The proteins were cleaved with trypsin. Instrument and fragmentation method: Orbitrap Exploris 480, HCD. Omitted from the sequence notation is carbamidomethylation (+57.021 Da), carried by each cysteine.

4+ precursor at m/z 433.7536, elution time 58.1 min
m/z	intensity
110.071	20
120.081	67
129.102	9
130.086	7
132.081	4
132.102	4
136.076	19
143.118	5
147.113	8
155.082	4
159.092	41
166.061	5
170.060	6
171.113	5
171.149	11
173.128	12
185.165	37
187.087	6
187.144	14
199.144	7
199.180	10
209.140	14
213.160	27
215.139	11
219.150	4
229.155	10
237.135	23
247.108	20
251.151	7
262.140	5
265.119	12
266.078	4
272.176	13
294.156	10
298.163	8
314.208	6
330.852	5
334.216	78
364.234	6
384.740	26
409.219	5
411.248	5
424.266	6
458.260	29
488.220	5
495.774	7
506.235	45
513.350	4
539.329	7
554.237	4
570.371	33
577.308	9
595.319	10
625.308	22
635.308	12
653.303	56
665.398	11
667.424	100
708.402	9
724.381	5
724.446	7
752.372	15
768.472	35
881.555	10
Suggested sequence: HVGPDFVVITPGIRPK - very high
Mods: none | Chemical formula: C81H130N22O20 | Theoretical neutral mass: 1730.9832 Da | Precursor mass error: +1.2 ppm | Intensity explained: 70% | Bonds covered: 11 of 15 | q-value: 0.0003 | Neutral mass: 1730.985 Da | Order not shown by the fragments: H1-V2, P4-D5, I13-P15
Fragment annotation: 147.113 is y1, 513.350 is y4, 570.371 is y5, 667.424 is y6, 334.216 is y6²⁺, 768.472 is y7, 384.740 is y7²⁺, 881.555 is y8, 237.135 is b2, 294.156 is b3, 506.235 is b5, 653.303 is b6, 752.372 is b7, 129.102 is y1-H2O, 130.086 is y1-NH3, 488.220 is b5-H2O, 209.140 is a2, 625.308 is a6, 724.381 is a7, 143.118 is int. GI-CO, 155.082 is int. GP, 171.113 is int. GI, 171.149 is int. VV-CO, 185.165 is int. VI-CO, 187.144 is int. IT-CO, 199.144 is int. VV, 213.160 is int. VI, 215.139 is int. IT, 314.208 is int. VIT, 424.266 is int. PGIR, 110.071 is Imm-H, 120.081 is Imm-F